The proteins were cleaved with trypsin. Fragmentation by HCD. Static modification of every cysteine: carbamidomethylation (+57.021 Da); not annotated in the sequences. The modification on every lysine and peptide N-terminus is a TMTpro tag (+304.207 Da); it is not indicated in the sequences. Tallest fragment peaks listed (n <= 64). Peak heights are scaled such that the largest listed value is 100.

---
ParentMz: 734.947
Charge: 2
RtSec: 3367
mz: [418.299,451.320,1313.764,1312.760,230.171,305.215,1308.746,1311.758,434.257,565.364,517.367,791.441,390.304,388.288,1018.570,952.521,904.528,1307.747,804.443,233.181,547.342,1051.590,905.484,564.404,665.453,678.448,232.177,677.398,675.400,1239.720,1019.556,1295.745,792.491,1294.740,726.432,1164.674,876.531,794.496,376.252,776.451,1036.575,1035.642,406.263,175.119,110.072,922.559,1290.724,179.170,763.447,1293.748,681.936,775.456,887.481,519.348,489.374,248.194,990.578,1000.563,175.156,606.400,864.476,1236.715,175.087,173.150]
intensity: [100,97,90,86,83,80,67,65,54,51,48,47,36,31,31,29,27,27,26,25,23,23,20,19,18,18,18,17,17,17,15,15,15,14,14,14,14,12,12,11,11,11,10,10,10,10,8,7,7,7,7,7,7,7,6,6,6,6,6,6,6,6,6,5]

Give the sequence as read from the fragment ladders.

The precursor ion at m/z 734.947 carries charge 2+, so its neutral mass is 1467.879 Da.

y ladder from the C-terminus, baseline water + proton = 19.018:
y1 451.320: +432.302 = K(+304.21)
y2 565.364: +114.044 = N
y3 678.448: +113.084 = L/I
y4 792.491: +114.043 = N
y5 952.521: +160.030 = C(+57.02)
y6 1051.590: +99.069 = V
Mass difference, last y ion to MH+: 417.30 = L/I with the terminal +304.21

Stepping through the b ions from the N-terminus, beginning from a proton (1.007):
b1 418.299: +417.292 = L/I with the terminal +304.21
b2 517.367: +99.068 = V
b3 677.398: +160.031 = C(+57.02)
b4 791.441: +114.043 = N
b5 904.528: +113.087 = L/I
b6 1018.570: +114.042 = N
Spacing between the final b ion and MH+ minus water: 432.31 = K(+304.21)

We match the spectrum to LVCNINK, calculated mass 1467.873 Da. Telling L from I takes more than these masses.

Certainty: 0.99
Peak assignments:
y1: 451.320
y2: 565.364
y3: 678.448
y4: 792.491
y5: 952.521
y6: 1051.590
b1: 418.299
b2: 517.367
b3: 677.398
b4: 791.441
b5: 904.528
b6: 1018.570
b6-18: 1000.563
a1: 390.304
a2: 489.374
a4: 763.447
a5: 876.531
a6: 990.578
precursor-17^2+: 726.432
intact tag: 305.215
Probably mixed in: ELQETLK, 2+, precursor 734.95. Ions: b2 547.342, y2 564.404, y3 665.453, b3 675.400, y4 794.496, b4 804.443, y5 922.559, y6 1035.642